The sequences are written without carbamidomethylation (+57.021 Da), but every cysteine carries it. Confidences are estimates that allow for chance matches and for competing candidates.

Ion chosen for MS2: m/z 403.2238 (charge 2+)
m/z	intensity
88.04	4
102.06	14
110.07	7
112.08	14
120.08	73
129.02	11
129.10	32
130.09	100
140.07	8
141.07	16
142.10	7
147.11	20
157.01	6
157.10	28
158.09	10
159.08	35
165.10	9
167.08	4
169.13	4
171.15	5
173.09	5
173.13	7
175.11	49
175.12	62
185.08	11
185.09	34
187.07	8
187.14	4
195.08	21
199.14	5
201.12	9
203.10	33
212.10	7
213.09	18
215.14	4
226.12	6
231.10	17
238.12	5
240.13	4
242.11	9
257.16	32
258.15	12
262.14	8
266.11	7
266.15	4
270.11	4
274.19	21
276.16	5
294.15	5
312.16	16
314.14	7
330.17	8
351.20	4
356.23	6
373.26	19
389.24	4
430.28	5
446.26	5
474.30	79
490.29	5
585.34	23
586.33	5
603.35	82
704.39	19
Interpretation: TTETVVR
Assignment confidence: 99%
PTMs: none | Molecular formula: C33H60N10O13 | Calculated mass: 804.4341 Da | Precursor error: -1.3 ppm | Matched intensity: 52% | Backbone bonds with an ion: 6 of 6 | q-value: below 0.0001 | Source protein: Citrate lyase subunit beta (citE, D5RB16) | Location: 64-70 | Measured neutral mass: 804.433 Da
Ions assigned:
88.04	4	unassigned
102.06	14	imm. E
110.07	7	unassigned
112.08	14	unassigned
120.08	73	unassigned
129.02	11	unassigned
129.10	32	unassigned
130.09	100	unassigned
140.07	8	unassigned
141.07	16	unassigned
142.10	7	unassigned
147.11	20	unassigned
157.01	6	unassigned
157.10	28	unassigned
158.09	10	y1-NH3
159.08	35	unassigned
165.10	9	unassigned
167.08	4	unassigned
169.13	4	unassigned
171.15	5	internal VV-CO
173.09	5	unassigned
173.13	7	internal TV-CO
175.11	49	a2
175.12	62	y1
185.08	11	unassigned
185.09	34	b2-H2O
187.07	8	unassigned
187.14	4	unassigned
195.08	21	unassigned
199.14	5	internal VV
201.12	9	internal TV
203.10	33	b2
212.10	7	unassigned
213.09	18	internal TE-H2O
215.14	4	unassigned
226.12	6	unassigned
231.10	17	internal TE
238.12	5	unassigned
240.13	4	unassigned
242.11	9	unassigned
257.16	32	y2-NH3
258.15	12	unassigned
262.14	8	unassigned
266.11	7	unassigned
266.15	4	unassigned
270.11	4	unassigned
274.19	21	y2
276.16	5	unassigned
294.15	5	unassigned
312.16	16	internal ETV-H2O
314.14	7	b3-H2O
330.17	8	internal ETV
351.20	4	unassigned
356.23	6	y3-NH3
373.26	19	y3
389.24	4	unassigned
430.28	5	unassigned
446.26	5	unassigned
474.30	79	y4
490.29	5	unassigned
585.34	23	y5-H2O
586.33	5	unassigned
603.35	82	y5
704.39	19	y6

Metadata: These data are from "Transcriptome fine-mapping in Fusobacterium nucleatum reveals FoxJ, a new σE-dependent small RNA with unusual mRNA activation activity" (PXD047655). Taxonomy: Fusobacterium nucleatum subsp. nucleatum ATCC 23726. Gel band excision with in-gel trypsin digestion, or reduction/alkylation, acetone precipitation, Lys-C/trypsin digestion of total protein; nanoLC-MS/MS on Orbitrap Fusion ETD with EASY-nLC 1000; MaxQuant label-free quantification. Recorded for this sample: strain: ATCC 23726; material: cells; genome: NZ_CP028109.1. Proteins were cut into peptides with trypsin. These are HCD spectra acquired on Orbitrap Fusion.